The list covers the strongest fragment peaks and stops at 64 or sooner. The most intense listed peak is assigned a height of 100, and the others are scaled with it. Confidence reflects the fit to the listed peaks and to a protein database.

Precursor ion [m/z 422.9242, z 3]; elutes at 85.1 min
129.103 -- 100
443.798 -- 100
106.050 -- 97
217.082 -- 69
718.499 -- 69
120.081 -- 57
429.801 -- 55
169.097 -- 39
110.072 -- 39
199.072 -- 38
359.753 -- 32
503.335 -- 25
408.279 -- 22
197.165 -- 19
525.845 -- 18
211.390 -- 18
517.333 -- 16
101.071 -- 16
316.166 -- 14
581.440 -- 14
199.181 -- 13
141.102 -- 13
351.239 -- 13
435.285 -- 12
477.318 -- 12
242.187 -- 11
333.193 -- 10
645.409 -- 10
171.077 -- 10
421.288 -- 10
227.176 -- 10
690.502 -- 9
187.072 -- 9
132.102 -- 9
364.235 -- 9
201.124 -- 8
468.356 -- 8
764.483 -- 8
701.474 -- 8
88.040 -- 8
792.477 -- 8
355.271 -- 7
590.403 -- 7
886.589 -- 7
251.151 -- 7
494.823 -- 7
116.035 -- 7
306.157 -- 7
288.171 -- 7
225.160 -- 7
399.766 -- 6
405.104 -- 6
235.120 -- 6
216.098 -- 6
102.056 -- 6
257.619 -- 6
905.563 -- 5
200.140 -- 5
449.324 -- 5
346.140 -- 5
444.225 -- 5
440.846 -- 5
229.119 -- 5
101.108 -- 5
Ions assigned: 106.05 [y_1 +S], 242.19 [b_2 +KL], 355.27 [b_3 +L], 468.36 [b_4 +L], 581.44 [b_5 +L], 718.50 [b_6 +H], 359.75 [b_6(2+)], 408.28 [b_7(2+) +P], 886.59 [b_8 +A], 443.80 [b_8(2+)], 517.33 [b_9(2+) +F], 88.04 [y_1-H2O], 216.10 [y_2-H2O], 217.08 [y_2-NH3], 225.16 [b_2-NH3], 701.47 [b_6-NH3], 351.24 [b_6-NH3(2+)], 399.77 [b_7-NH3(2+)], 435.29 [b_8-NH3(2+)], 101.11 [a_1], 690.50 [a_6], 141.10 [int. PA-CO], 169.10 [int. PA], 199.18 [int. LL-CO], 227.18 [int. LL], 235.12 [int. HP], 251.15 [int. LH], 306.16 [int. HPA], 316.17 [int. PAF], 364.24 [int. LLH], 444.23 [int. PAFQ], 477.32 [int. LLLH], 101.07 [Q immonium], 110.07 [H immonium], 120.08 [F immonium]
Sequence: KLLLLHPAFQS (99%)
PTMs: none; Formula: C61H99N15O14; Mass error: +0.9 ppm; Intensity explained: 64%; Bonds covered: 9 of 10; Protein match: Metal cation symporter ZIP14 (SLC39A14, Q15043); Protein positions: 2-12; Measured neutral mass: 1265.751 Da

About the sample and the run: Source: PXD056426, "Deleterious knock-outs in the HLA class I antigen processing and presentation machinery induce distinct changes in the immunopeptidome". The sample under study is from Homo sapiens. Conditions of this sample: strain: HAP1; material: cultured cells; extract: HLA class I immunopeptides (W6/32 immunoprecipitation). Enzyme: none (no digestion step). Acquisition: HCD on Q Exactive HF.